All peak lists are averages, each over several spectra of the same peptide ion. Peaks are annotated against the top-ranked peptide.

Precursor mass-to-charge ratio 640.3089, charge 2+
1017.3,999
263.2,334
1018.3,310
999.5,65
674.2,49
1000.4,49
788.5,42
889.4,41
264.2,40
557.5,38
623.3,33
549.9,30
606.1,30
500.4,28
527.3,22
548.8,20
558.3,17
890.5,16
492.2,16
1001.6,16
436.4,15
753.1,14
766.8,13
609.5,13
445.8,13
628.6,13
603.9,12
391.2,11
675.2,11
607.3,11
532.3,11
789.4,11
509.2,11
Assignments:
- y2+, 263.2
- y5+, 606.1
- b4+, 527.3
- b5+, 674.2
- b6+, 788.5
- b7+, 889.4
- b8+, 1017.3
- b8-H2O+, 999.5
- b5+ 13C, 675.2
- b6+ 13C, 789.4
- b7+ 13C, 890.5
- b8+ 13C, 1018.3
Leading candidate: HLEFFNTQPF 0.99
Chemical formula: C62H82N14O16 | Calculated monoisotopic mass: 1278.6033 Da | Intensity explained: 82% | Source protein: PTS system mannose-specific EIID component (manZ, P69805) | Protein positions: 68-77 | Order not shown by the fragments: H1-F4, P9-F10

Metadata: The sample material stems from Escherichia coli. The spectra were recorded with CID fragmentation. The fragment scans are low resolution (about ±0.5 m/z).